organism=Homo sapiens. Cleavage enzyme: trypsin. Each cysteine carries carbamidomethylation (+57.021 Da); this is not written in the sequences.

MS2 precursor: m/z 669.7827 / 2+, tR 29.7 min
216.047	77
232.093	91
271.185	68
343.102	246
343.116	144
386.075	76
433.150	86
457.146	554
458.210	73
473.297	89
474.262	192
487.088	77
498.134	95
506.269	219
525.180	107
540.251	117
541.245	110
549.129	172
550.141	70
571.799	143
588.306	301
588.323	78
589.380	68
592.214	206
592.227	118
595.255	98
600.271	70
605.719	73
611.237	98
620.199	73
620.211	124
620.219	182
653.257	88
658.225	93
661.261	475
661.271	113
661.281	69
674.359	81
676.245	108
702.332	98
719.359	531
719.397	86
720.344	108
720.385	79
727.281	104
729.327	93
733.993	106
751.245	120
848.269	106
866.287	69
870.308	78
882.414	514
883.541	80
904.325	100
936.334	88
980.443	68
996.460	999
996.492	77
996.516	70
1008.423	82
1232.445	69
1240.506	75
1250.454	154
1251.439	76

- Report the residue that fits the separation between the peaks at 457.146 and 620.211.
  They sit 163.065 apart, and that matches tyrosine (Y) (residue mass 163.063).

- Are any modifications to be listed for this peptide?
  Yes. On the peptide: phosphorylation on Y2.

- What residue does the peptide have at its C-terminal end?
  The residue is arginine (R).

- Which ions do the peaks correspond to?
  474.262 -> y4, 588.306 -> y5 +N, 719.359 -> y6 +M, 882.414 -> y7 +Y, 996.460 -> y8 +N, 343.102 -> b2 +VY(+79.97), 457.146 -> b3 +N, 620.211 -> b4 +Y, 751.245 -> b5 +M, 936.334 -> b7 +NA, 702.332 -> y6-NH3, 611.237 -> y9-H2O^2+, 848.269 -> b6-NH3, 592.214 -> a4, 661.271 -> precursor-NH3^2+

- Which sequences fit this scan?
  1. VY(+79.97)NYMNAVER - 99%